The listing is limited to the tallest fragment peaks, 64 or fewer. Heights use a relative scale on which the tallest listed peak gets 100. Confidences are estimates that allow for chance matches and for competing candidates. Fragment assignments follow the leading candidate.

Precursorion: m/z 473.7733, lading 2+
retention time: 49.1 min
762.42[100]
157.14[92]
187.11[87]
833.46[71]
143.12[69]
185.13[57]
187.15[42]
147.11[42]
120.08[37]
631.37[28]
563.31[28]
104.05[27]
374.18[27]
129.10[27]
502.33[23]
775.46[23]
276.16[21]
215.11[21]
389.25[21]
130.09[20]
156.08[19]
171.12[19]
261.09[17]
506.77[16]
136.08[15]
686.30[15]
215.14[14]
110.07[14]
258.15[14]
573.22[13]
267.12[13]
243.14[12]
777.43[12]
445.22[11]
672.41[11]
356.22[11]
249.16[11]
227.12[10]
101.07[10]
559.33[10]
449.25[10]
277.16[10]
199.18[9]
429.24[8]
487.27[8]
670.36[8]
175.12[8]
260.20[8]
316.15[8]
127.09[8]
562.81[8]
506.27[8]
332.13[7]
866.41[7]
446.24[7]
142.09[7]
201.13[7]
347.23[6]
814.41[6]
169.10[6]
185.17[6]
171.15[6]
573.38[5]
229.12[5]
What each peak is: 104.05 M immonium, 129.10 y1-H2O, 130.09 y1-NH3, 147.11 y1, 157.14 a2, 185.13 b2, 215.14 int EL-CO, 243.14 int EL, 258.15 y2-H2O, 261.09 int ME, 276.16 y2, 332.13 int AME, 356.22 int ELL, 374.18 int MEL, 389.25 y3, 445.22 b4, 487.27 int MELL, 502.33 y4, 631.37 y5, 762.42 y6, 833.46 y7
Best match: LAMELLEK
Probability correct: 0.99
Mods: none
Elemental formula: C42H75N9O13S
Precursor mass error: +12.2 ppm
Intensity explained: 50%
Bond coverage: 7 of 7
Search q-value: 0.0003
Order taken from the database: none

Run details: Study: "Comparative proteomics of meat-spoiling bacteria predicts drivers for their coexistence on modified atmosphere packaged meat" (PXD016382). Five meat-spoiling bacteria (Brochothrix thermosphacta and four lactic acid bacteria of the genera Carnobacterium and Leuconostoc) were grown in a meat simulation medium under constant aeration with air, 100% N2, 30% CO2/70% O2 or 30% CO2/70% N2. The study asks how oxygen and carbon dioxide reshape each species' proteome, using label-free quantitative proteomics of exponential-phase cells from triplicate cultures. Sample conditions: material: bacterial cells; medium: meat simulation medium; time: exponential growth phase. Enzymatic digestion was performed using trypsin. Fragmentation: HCD; instrument: Q Exactive HF-X.